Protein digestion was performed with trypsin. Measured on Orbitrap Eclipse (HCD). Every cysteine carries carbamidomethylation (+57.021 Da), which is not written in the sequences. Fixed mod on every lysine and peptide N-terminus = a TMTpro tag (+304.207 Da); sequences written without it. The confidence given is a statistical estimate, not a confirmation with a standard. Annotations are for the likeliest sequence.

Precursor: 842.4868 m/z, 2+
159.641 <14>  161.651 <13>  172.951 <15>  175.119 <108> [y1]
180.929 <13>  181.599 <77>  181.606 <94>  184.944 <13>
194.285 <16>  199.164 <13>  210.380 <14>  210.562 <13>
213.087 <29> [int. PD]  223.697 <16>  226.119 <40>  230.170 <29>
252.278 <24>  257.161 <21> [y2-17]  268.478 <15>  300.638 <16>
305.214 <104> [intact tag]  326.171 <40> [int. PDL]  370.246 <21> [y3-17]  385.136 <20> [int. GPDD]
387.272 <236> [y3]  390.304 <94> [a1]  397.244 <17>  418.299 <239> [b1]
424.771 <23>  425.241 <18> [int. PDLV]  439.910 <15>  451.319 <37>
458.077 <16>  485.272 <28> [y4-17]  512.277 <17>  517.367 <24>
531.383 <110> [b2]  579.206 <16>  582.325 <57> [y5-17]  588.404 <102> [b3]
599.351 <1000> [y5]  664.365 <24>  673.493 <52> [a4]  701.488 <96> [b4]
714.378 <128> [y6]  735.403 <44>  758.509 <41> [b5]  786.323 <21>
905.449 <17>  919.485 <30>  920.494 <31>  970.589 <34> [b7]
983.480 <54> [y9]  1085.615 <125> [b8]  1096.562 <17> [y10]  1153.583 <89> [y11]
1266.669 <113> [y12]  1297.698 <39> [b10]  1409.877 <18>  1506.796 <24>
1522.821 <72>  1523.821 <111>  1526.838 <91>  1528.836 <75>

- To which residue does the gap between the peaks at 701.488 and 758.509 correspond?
  The two peaks differ by 57.021; this matches glycine (G), residue mass 57.021.

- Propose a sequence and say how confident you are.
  {"ILGIGPDDPDLVR": "very strong"}

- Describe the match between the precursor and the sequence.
  Against the calculated m/z of 842.4837, the error is +3.7 ppm.